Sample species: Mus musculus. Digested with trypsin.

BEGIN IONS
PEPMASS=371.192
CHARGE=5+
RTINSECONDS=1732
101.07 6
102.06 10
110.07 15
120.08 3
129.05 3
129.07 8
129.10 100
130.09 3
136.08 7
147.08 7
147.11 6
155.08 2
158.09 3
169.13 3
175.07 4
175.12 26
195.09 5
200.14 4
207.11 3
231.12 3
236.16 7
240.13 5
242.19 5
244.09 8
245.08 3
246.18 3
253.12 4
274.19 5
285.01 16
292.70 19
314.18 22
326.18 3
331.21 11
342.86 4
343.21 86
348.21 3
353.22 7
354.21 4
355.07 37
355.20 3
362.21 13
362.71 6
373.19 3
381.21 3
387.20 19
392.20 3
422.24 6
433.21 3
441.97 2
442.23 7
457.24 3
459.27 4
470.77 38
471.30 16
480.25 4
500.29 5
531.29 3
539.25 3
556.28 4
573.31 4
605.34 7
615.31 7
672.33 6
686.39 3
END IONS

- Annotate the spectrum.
  175.12 [y1], 274.19 [y2], 331.21 [y3], 459.27 [y4], 573.31 [y5], 686.39 [y6], 442.23 [y11 3+], 200.14 [b2], 457.24 [b4], 158.09 [y1-NH3], 314.18 [y3-NH3], 556.28 [y5-NH3], 101.07 [imm(Q)], 102.06 [imm(E)], 110.07 [imm(H)]

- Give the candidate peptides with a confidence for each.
  - AKQEADEEKHLNQGVR: 99%
Further peaks fit a co-eluting peptide: AGDLPDR [z=2] - 129.07 [b2], 244.09 [b3], 387.20 [y3], 500.29 [y4], 615.31 [y5], 672.33 [y6]